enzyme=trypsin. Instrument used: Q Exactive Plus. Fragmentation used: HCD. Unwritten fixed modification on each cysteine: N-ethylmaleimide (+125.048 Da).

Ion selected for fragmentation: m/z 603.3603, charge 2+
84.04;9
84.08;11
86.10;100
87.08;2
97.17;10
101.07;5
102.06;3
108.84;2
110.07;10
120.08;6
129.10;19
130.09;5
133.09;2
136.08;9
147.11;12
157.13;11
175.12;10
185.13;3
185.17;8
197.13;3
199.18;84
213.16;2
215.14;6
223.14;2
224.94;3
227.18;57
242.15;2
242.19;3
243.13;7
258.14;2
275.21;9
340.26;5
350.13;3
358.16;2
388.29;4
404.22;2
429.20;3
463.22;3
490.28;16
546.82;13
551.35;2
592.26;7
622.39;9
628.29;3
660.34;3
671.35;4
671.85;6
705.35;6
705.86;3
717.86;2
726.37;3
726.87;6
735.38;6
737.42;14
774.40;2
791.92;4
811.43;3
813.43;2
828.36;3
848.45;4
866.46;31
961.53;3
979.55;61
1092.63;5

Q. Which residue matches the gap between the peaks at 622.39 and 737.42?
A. The gap equals 115.03 and corresponds to aspartate (D), which has a residue mass of 115.03.

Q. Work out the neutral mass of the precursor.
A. Mass (neutral) 1204.706 Da, computed as (m/z − 1.00728) × 2.

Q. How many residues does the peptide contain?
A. Residues: 10.

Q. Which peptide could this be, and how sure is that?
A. LLLEDAYIKK
Chance of being right: 0.99

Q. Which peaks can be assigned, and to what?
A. 86.10 immonium L/I, 199.18 a2+, 979.55 y8+, 227.18 b2+, 866.46 y7+, 129.10 y1-H2O+, 490.28 y8++, 737.42 y6+, 546.82 y9++, 147.11 y1+, 84.08 immonium K-NH3, 622.39 y5+, 84.04 immonium E-H2O, 136.08 immonium Y, 275.21 y2+, 243.13 int LE, 215.14 int LE-CO, 340.26 b3+, 130.09 y1-NH3+, 1092.63 y9+, 388.29 y3+, 848.45 y7-H2O+, 961.53 y8-H2O+, 242.19 int IK, 102.06 immonium E, 463.22 int DAYI, 429.20 int LEDA, 350.13 int DAY, 358.16 int LED, 551.35 y4+